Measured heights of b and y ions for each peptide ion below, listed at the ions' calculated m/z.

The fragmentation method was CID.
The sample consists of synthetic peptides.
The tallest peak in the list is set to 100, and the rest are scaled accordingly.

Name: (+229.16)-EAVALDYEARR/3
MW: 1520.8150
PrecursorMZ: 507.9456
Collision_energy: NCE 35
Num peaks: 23
175.119 7 y1
201.632 14 y3++
266.154 1 y4++
331.220 3 y2
347.685 100 y5++
359.213 2 b1
402.257 4 y3
405.199 3 y6++
430.250 5 b2
461.741 2 y7++
497.259 2 y8++
529.318 11 b3
531.300 2 y4
546.793 1 y9++
582.312 6 y10++
600.355 22 b4
674.359 22 b10++
694.363 3 y5
713.440 5 b5
809.390 1 y6
828.466 41 b6
991.530 1 b7
1120.572 3 b8

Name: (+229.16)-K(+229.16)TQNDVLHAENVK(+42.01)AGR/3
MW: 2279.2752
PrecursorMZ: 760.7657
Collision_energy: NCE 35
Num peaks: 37
303.178 2 y3
343.701 3 y6++
344.742 2 b2++
408.771 2 b3++
465.792 4 b4++
473.283 6 y4
512.270 21 y9++
523.306 100 b5++
568.812 4 y10++
572.352 36 y5
587.428 4 b1
618.346 9 y11++
629.382 31 b7++
675.860 6 y12++
686.394 16 y6
688.476 8 b2
697.911 25 b8++
732.881 7 y13++
733.430 23 b9++
797.951 9 b10++
815.437 27 y7
816.534 10 b3
847.434 3 y15++
854.973 8 b11++
886.474 49 y8
904.507 9 b12++
930.577 2 b4
989.560 8 b13++
1023.533 33 y9
1025.078 16 b14++
1045.604 17 b5
1053.589 11 b15++
1136.617 11 y10
1144.673 9 b6
1235.686 13 y11
1257.757 16 b7
1350.712 1 y12

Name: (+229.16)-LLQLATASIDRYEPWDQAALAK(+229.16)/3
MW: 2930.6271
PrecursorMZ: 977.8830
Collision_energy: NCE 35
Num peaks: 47
343.254 12 b1
376.276 18 y1
447.313 21 y2
456.338 10 b2
473.282 6 y7++
560.397 15 y3
584.397 21 b3
614.848 6 y9++
631.434 13 y4
697.481 18 b4
702.471 12 y5
706.427 9 b11++
760.901 1 y11++
768.518 15 b5
787.959 7 b12++
830.530 84 y6
838.952 61 y12++
852.480 43 b13++
869.566 12 b6
896.465 6 y13++
901.006 7 b14++
940.603 22 b7
945.557 55 y7
953.007 6 y14++
994.046 4 b15++
996.523 12 y15++
1027.635 6 b8
1032.042 7 y16++
1051.560 100 b16++
1082.565 24 y17++
1115.589 16 b17++
1118.084 24 y18++
1131.636 6 y8
1140.719 3 b9
1151.107 10 b18++
1174.626 25 y19++
1186.626 18 b19++
1228.689 48 y9
1238.655 12 y20++
1243.168 28 b20++
1255.746 30 b10
1278.687 18 b21++
1295.197 22 y21++
1357.731 4 y10
1520.795 6 y11
1676.896 1 y12
1703.953 13 b13

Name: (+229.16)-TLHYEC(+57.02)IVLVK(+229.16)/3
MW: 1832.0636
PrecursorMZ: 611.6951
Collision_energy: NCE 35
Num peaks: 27
291.184 2 b3++
331.218 1 b1
344.252 2 y4++
376.276 75 y1
400.794 1 y5++
437.237 19 b5++
444.302 3 b2
475.344 95 y2
480.809 5 y6++
517.252 88 b6++
545.331 5 y7++
573.794 96 b7++
581.361 16 b3
588.428 77 y3
623.329 97 b8++
626.862 2 y8++
679.871 100 b9++
687.497 56 y4
695.392 2 y9++
744.424 10 b4
751.934 2 y10++
800.581 8 y5
873.467 6 b5
960.611 4 y6
1033.497 2 b6
1089.654 1 y7
1146.582 2 b7